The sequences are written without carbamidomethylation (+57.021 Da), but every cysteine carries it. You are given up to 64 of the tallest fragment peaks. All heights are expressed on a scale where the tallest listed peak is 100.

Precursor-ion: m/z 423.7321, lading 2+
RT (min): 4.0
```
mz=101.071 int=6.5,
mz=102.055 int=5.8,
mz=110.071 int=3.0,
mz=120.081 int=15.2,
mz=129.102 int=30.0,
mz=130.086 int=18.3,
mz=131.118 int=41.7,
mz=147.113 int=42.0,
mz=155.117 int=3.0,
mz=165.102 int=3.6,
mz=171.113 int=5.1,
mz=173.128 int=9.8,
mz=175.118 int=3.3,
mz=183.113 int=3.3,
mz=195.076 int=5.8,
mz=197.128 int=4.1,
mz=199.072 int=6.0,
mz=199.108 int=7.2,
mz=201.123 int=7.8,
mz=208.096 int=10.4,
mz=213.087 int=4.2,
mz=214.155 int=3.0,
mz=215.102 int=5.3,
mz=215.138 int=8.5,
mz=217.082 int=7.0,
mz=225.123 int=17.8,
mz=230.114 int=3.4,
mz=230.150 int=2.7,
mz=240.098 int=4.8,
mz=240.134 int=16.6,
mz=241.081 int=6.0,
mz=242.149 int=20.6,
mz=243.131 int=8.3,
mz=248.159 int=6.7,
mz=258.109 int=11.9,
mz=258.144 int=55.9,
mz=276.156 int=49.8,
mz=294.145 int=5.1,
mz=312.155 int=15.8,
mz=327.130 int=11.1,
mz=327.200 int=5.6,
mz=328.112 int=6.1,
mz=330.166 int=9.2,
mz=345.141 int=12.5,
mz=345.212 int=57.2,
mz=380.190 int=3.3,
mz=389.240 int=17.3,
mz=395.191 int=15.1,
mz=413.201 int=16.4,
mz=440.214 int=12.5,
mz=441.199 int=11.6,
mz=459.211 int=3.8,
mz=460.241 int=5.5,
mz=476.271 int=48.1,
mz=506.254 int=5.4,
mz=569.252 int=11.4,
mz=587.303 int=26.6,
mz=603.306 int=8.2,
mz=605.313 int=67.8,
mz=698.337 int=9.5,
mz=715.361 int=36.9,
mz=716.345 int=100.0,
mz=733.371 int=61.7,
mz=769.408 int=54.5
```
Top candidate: LQESLEK (medium, 70%) or IQESIEK (very low, 30%)
Mass alone cannot separate the I and L versions.
Measured neutral mass: 845.450 Da
Fragment assignments, assuming the first: 101.07 -> imm Q, 102.06 -> imm E, 129.10 -> y1-18, 130.09 -> y1-17, 147.11 -> y1, 173.13 -> internal SL-28, 183.11 -> internal SL-18, 199.07 -> internal ES-18, 201.12 -> internal SL, 214.16 -> a2, 217.08 -> internal ES, 225.12 -> b2-17, 230.11 -> internal QE-28, 240.10 -> internal QE-18, 242.15 -> b2, 258.11 -> internal QE, 258.14 -> y2-18, 276.16 -> y2, 312.16 -> internal ESL-18, 327.13 -> internal QES-18, 330.17 -> internal ESL, 345.14 -> internal QES, 389.24 -> y3, 440.21 -> b4-18, 441.20 -> b4-17, 459.21 -> internal ESLE, 476.27 -> y4, 587.30 -> y5-18, 605.31 -> y5, 715.36 -> y6-18, 716.35 -> y6-17, 733.37 -> y6

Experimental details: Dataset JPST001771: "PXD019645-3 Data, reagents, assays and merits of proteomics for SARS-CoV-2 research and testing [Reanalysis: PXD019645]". The protease here was trypsin. MS/MS acquired on Orbitrap Fusion Lumos.